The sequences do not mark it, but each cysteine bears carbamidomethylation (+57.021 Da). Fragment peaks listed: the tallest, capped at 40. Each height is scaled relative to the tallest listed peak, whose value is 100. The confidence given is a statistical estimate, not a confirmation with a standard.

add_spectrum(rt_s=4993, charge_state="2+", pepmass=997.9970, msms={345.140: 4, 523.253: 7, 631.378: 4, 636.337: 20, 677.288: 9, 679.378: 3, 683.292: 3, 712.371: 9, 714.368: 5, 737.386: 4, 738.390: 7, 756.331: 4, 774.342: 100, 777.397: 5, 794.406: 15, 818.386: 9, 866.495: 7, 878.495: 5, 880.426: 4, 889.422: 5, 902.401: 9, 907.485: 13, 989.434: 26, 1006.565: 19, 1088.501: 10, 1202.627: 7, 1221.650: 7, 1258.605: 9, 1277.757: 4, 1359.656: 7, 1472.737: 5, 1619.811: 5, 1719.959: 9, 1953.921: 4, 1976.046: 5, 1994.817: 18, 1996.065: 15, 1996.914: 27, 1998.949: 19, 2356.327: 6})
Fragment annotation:
mz,ion
774.342,y7
989.434,y9
636.337,b5
1006.565,b9
794.406,b7
907.485,b8
1088.501,y10
677.288,y6
1258.605,y12
902.401,y8
523.253,b4
1221.650,b11
1359.656,y13
1472.737,y14
1619.811,y15
756.331,y7-H2O
737.386,b6
Proposed peptide: EVFFLTGIVSQPPGTDCK
Certainty: 99%
Not ruled out: n/a
PTMs: only the fixed ones; Molecular formula: C90H139N21O28S; Matched intensity: 59%; Cleavages seen: 10 of 17; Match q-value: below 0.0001; Observed mass: 1993.979 Da

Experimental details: The proteins were cleaved with trypsin. Instrument = timsTOF Pro.